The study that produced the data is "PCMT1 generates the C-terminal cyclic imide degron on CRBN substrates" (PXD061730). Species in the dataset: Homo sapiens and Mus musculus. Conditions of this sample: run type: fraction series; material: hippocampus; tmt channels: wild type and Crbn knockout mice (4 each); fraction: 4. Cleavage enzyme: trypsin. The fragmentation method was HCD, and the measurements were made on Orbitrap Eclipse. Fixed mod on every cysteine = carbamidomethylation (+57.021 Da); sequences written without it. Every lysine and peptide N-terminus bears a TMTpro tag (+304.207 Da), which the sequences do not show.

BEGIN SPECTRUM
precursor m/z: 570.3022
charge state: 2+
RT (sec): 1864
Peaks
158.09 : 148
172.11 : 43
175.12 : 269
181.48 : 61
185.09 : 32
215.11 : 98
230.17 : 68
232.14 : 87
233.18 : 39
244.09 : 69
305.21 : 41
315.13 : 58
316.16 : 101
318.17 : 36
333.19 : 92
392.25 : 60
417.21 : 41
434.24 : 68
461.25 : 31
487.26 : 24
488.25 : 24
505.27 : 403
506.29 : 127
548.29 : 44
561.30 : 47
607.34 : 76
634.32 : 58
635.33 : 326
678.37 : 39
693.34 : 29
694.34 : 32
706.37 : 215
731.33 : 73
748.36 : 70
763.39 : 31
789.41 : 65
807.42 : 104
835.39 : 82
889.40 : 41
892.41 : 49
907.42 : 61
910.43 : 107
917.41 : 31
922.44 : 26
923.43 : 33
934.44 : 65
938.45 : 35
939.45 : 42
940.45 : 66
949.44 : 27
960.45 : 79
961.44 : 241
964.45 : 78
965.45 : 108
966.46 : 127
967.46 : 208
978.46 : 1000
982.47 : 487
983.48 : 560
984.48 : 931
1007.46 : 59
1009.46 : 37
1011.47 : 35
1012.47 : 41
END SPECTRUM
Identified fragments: {"y_1-NH3": 158.09, "y_1": 175.12, "y_2-NH3": 215.11, "y_2": 232.14, "whole tag": 305.21, "int(NEA)": 315.13, "y_3-NH3": 316.16, "y_3": 333.19, "b_1": 392.25, "y_4-NH3": 417.21, "y_4": 434.24, "y_5-H2O": 487.26, "y_5-NH3": 488.25, "y_5": 505.27, "b_2": 506.29, "parent-H2O++": 561.30, "a_3": 607.34, "y_6": 634.32, "b_3": 635.33, "a_4": 678.37, "b_4": 706.37, "y_7-NH3": 731.33, "y_7": 748.36, "b_5-H2O": 789.41, "b_5": 807.42}
Candidate: SNEATTGR
Certainty: 0.99
Modifications: only the fixed ones; Molecular formula: C39[13C]7H79N13[15N]2O18; Error: -0.4 ppm; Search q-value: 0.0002